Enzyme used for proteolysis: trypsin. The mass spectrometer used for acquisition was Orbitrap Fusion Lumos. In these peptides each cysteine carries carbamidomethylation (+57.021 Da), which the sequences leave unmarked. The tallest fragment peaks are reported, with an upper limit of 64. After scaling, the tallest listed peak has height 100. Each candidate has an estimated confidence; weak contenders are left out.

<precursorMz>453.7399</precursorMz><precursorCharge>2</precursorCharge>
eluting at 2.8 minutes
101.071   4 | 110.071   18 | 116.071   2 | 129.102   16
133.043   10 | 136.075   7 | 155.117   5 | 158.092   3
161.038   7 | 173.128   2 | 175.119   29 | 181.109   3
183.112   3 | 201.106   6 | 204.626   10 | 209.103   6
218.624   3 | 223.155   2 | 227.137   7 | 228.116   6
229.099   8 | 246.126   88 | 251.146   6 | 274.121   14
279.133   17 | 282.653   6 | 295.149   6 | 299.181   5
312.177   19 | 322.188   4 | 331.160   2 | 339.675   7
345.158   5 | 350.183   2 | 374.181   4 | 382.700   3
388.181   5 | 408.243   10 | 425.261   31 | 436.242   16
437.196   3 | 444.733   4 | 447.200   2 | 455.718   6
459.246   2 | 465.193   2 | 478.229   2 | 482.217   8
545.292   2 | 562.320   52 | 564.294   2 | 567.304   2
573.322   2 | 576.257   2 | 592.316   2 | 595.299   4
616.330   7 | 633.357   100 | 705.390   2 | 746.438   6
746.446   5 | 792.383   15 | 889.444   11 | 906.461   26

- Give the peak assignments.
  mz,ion
175.119,y1
312.177,y2
425.261,y3
562.320,y4
633.357,y5
746.446,y6
274.121,b2
345.158,b3
482.217,b4
595.299,b5
158.092,y1-NH3
295.149,y2-NH3
545.292,y4-NH3
616.330,y5-NH3
133.043,a1
246.126,a2
567.304,a5
444.733,parent-H2O 2+
181.109,internal AH-CO
209.103,internal AH
322.188,internal IAH
459.246,internal AHLH
110.071,imm(H)

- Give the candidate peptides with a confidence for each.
  CIAHLHR (99%)

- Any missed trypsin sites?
  Count: 0.